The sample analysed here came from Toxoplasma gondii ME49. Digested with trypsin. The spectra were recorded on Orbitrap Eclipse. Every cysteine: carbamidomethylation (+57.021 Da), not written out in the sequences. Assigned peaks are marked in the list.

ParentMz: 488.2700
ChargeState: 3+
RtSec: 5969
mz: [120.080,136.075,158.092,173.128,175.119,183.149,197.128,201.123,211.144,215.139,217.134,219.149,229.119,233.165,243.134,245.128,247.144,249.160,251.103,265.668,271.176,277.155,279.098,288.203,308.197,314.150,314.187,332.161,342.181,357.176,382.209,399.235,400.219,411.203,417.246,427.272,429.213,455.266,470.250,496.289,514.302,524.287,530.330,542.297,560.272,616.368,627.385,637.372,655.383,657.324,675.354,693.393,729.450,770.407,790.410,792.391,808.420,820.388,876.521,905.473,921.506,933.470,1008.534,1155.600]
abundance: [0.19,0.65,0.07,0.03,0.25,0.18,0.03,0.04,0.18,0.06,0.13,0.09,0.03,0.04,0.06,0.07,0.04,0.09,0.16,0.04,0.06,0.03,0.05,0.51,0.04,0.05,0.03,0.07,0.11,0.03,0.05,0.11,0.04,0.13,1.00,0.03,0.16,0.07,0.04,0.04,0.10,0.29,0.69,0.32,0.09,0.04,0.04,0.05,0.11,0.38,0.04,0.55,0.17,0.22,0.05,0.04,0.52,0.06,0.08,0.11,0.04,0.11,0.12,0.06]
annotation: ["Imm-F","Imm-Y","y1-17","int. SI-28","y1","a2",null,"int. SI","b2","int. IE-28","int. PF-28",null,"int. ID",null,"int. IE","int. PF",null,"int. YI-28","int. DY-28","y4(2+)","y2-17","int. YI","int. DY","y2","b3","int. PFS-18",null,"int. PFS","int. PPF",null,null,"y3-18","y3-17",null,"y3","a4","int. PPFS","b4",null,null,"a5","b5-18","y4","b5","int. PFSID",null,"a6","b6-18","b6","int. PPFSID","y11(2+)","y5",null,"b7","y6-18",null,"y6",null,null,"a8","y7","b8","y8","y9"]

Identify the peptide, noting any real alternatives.
LPPFSIDYIELR
ID confidence: 99%